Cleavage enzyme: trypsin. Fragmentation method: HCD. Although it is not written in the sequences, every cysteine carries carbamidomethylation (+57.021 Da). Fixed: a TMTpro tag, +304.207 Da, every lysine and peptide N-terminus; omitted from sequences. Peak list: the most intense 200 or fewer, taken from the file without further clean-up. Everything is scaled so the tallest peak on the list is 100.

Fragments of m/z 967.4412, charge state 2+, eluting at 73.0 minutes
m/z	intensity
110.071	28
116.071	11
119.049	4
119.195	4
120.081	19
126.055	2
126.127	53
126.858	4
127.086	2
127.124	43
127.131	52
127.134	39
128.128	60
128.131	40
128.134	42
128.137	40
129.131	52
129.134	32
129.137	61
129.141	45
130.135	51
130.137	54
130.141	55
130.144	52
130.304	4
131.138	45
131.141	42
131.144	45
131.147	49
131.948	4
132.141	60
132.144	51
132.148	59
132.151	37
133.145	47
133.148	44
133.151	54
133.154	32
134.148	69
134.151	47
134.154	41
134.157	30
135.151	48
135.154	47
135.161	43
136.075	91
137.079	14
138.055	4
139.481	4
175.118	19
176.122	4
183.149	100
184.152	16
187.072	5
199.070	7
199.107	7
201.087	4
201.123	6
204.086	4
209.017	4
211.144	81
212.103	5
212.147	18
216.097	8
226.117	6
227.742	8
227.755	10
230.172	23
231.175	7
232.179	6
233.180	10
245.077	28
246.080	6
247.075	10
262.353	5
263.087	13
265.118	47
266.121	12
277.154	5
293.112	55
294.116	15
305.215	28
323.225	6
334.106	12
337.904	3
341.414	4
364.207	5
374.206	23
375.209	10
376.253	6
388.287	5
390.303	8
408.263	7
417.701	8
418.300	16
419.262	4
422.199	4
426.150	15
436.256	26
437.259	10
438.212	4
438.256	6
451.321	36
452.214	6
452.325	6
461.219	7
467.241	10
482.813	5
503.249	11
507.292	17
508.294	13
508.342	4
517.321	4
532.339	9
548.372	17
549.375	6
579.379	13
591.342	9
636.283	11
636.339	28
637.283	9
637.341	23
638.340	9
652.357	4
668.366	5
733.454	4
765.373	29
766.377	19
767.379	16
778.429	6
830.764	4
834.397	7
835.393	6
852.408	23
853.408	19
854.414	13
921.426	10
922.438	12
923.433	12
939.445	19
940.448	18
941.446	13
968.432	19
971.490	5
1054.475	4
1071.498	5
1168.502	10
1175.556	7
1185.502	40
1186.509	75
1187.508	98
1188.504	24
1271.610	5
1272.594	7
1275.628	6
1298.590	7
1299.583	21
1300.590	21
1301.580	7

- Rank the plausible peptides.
  * MAEESSMDLPIYED	high, 99%

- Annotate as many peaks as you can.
  126.127 → tag reporter
127.124 → tag reporter
127.131 → tag reporter
127.134 → tag reporter
128.128 → tag reporter
128.131 → tag reporter
128.134 → tag reporter
128.137 → tag reporter
129.131 → tag reporter
129.134 → tag reporter
129.137 → tag reporter
129.141 → tag reporter
130.135 → tag reporter
130.137 → tag reporter
130.141 → tag reporter
130.144 → tag reporter
131.138 → tag reporter
131.141 → tag reporter
131.144 → tag reporter
131.147 → tag reporter
132.141 → tag reporter
132.144 → tag reporter
132.148 → tag reporter
132.151 → tag reporter
133.145 → tag reporter
133.148 → tag reporter
133.151 → tag reporter
133.154 → tag reporter
134.148 → tag reporter
134.151 → tag reporter
134.154 → tag reporter
134.157 → tag reporter
135.151 → tag reporter
135.154 → tag reporter
135.161 → tag reporter
136.075 → imm(Y)
137.079 → imm(Y)+i
245.077 → y2-H2O
246.080 → y2-H2O+i
263.087 → y2
305.215 → whole tag
334.106 → internal-SMD
374.206 → internal-PIY
375.209 → internal-PIY+i
408.263 → a1
426.150 → y3
436.256 → b1
437.259 → b1+i
503.249 → internal-PIYE
507.292 → b2
636.283 → y5
636.339 → b3
637.341 → b3+i
638.340 → b3+2i
765.373 → b4
766.377 → b4+i
767.379 → b4+2i
834.397 → b5-H2O
835.393 → b5-H2O+i
852.408 → b5
853.408 → b5+i
854.414 → b5+2i
921.426 → b6-H2O
939.445 → b6
940.448 → b6+i
941.446 → b6+2i
1185.502 → b8
1298.590 → b9

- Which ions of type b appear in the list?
  b1, b2, b3, b4, b5, b6, b8 and b9.

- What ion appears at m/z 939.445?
  m/z: 939.445 | Ion: b6 | Description: the first 6 residues (MAEESS), charge 1+

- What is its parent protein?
  Isoform 3 of Intron Large complex component GCFC2 (GCFC2, P16383-3), residues 202 to 215.

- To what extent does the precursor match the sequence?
  The m/z should be 967.4401 in theory, so the error is +1.1 ppm.